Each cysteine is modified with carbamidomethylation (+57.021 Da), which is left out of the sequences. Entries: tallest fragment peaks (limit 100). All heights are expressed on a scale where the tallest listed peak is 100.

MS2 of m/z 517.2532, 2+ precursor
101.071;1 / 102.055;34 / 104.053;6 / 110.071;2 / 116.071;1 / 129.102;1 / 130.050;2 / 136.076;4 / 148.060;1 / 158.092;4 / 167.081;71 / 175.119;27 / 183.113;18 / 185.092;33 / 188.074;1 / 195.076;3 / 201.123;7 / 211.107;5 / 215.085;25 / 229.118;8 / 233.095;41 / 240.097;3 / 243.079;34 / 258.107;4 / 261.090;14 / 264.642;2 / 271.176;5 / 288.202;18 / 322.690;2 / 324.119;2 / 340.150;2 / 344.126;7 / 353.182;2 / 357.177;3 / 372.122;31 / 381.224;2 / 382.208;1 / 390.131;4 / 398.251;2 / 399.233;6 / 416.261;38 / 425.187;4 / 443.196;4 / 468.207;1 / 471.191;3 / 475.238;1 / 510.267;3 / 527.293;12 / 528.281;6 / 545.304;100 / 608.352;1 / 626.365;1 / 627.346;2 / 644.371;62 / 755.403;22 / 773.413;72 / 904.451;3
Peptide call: EMEVEQLR (confidence 0.99)
Modified residues: none
Theoretical neutral mass: 1032.4910 Da
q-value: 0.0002
Protein match: High molecularmass nuclear antigen, putative (BN1205_025250, B9Q5E6)
Residues: 409-416
Organism: Toxoplasma gondii
Order not fixed by the main ion series: none
Assigned peaks: y1 at 175.119; y2 at 288.202; y3 at 416.261; y4 at 545.304; y5 at 644.371; y5(2+) at 322.690; y6 at 773.413; y7 at 904.451; b2 at 261.090; b3 at 390.131; y1-NH3 at 158.092; y2-NH3 at 271.176; y3-H2O at 398.251; y3-NH3 at 399.233; y4-H2O at 527.293; y4-NH3 at 528.281; y4-NH3(2+) at 264.642; y5-H2O at 626.365; y5-NH3 at 627.346; y6-H2O at 755.403; b2-H2O at 243.079; b3-H2O at 372.122; b4-H2O at 471.191; a1 at 102.055; a2 at 233.095; internal-EV-CO at 201.123; internal-EV-H2O at 211.107; internal-EV at 229.118; internal-EQ-H2O at 240.097; internal-EQ at 258.107; internal-VEQ at 357.177; immonium Q at 101.071; immonium M at 104.053

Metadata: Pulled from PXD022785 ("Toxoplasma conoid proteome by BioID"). Source organism: Toxoplasma gondii RH. Recorded for this sample: strain: RH Δku80 TATi; material: tachyzoites; treatment: biotin; dose: 150 µM; time: 24 h; medium: ED1 medium in human foreskin fibroblasts; extract: streptavidin pulldown. Protease: trypsin. The experiment used Q Exactive as its mass spectrometer.